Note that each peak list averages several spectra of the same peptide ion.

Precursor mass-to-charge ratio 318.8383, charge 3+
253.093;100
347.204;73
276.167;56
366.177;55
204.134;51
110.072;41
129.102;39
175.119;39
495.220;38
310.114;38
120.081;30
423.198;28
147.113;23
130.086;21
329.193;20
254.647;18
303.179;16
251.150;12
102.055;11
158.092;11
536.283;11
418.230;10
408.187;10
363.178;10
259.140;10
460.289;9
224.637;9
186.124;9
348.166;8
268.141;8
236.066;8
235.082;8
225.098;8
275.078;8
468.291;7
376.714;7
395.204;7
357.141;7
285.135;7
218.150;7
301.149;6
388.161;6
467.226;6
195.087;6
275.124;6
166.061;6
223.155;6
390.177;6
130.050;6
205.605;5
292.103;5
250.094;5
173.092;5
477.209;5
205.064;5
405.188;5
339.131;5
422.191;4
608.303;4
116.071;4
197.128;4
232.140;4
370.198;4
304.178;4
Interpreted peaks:
* 175.119 = y(1)
* 276.167 = y(2)
* 347.204 = y(3)
* 460.289 = y(4)
* 253.093 = b(2)
* 366.177 = b(3)
* 495.220 = b(4)
* 608.303 = b(5)
* 158.092 = y(1)-NH3
* 259.140 = y(2)-NH3
* 329.193 = y(3)-H2O
* 235.082 = b(2)-H2O
* 348.166 = b(3)-H2O
* 477.209 = b(4)-H2O
* 225.098 = a(2)
* 467.226 = a(4)
* 173.092 = int AT
* 223.155 = int HI-CO
* 251.150 = int HI
* 102.055 = immonium E
* 110.072 = immonium H
Best hit: DHIELATR 0.99
Modifications: none
Residues the ladder does not order: D1-H2

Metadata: Sample organism: Escherichia coli. For these spectra the fragmentation method was HCD.